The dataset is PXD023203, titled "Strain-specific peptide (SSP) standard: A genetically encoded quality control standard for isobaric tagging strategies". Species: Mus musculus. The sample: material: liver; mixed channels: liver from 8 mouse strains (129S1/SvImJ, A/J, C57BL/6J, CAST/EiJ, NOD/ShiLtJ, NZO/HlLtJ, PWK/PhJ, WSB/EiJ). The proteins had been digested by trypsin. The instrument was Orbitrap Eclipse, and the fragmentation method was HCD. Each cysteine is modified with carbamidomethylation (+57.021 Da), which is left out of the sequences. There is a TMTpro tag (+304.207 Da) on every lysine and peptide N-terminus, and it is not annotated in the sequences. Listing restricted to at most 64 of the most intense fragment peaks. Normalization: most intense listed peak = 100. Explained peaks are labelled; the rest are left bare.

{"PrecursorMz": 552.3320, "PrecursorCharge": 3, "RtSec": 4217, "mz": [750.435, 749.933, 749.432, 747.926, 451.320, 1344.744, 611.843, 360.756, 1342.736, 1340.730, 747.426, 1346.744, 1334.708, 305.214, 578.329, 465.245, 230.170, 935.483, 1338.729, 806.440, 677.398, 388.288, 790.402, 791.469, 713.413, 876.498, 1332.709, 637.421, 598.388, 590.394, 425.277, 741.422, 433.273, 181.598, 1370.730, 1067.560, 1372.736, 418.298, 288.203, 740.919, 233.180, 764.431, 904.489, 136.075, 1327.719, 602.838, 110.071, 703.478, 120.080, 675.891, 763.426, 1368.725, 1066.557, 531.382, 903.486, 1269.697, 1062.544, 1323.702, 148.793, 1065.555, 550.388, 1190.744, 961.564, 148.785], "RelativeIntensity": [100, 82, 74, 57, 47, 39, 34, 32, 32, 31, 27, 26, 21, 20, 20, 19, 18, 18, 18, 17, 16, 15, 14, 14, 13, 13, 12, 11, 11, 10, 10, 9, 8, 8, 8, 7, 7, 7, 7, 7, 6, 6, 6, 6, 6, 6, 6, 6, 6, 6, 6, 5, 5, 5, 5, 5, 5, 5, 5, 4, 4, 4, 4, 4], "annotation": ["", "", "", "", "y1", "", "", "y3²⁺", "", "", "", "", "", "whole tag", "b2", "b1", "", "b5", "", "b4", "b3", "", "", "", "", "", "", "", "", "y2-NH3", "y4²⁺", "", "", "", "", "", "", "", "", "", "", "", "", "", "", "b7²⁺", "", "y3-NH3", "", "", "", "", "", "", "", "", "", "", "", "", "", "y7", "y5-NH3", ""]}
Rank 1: CLVEELRK, 0.99
Chemical formula: C60[13C]14H129N15[15N]4O20S
Calculated monoisotopic mass: 1653.9733 Da
Matched intensity: 22%
Bonds covered: 6 of 7